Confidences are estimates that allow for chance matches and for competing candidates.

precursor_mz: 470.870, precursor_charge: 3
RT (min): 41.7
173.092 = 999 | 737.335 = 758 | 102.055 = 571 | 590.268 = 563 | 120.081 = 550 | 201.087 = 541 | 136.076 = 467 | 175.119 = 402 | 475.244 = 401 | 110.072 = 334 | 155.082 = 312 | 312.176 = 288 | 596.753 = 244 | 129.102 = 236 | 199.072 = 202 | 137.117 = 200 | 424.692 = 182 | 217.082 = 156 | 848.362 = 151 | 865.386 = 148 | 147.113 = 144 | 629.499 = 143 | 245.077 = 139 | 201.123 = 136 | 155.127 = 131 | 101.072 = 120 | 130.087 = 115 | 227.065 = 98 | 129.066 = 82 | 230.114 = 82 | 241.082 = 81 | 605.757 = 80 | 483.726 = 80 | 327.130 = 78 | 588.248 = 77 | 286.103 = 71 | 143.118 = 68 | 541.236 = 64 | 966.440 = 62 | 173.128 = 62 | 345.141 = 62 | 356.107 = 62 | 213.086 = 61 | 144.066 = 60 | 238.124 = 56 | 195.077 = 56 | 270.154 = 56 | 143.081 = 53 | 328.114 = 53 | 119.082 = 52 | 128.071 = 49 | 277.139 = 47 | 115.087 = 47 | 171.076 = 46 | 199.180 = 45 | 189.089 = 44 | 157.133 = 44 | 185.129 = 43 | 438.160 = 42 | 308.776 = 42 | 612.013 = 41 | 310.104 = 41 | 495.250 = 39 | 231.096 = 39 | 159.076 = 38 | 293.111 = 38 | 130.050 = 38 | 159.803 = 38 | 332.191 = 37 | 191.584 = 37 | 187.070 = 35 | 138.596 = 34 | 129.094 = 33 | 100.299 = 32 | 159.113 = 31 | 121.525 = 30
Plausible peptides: {"AEEDTQFN(deam)YHR": "99%"}
Chemical formula: C60H83N17O23
Calculated mass: 1409.5848 Da
Bond coverage: 9 of 10
Organism: Homo sapiens
Observed mass: 1409.588 Da
Peak annotations:
175.12 → y1
312.18 → y2
475.24 → y3
238.12 → y3^2
590.27 → y4
737.34 → y5
865.39 → y6
966.44 → y7
483.73 → y7^2
541.24 → y8^2
605.76 → y9^2
201.09 → b2
848.36 → y6-NH3
424.69 → y6-NH3^2
596.75 → y9-H2O^2
173.09 → a2
199.07 → internal-DT-H2O
217.08 → internal-DT
227.07 → internal-ED-H2O
230.11 → internal-TQ
245.08 → internal-ED
327.13 → internal-DTQ-H2O
345.14 → internal-DTQ
101.07 → Imm-Q
102.06 → Imm-E
110.07 → Imm-H
120.08 → Imm-F
136.08 → Imm-Y

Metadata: Organism(s): Homo sapiens. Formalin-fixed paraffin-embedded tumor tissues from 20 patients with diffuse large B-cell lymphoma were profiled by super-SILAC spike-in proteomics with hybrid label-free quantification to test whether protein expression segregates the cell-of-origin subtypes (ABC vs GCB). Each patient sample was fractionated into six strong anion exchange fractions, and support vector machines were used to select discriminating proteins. The sample: material: formalin-fixed paraffin-embedded tumor tissue; clinical group: diffuse large B-cell lymphoma; mixed: patient tumor and super-SILAC cell line standard; extract: tryptic peptides, strong anion exchange fractionation. The proteins were cleaved with trypsin. MS2 fragmentation method: HCD.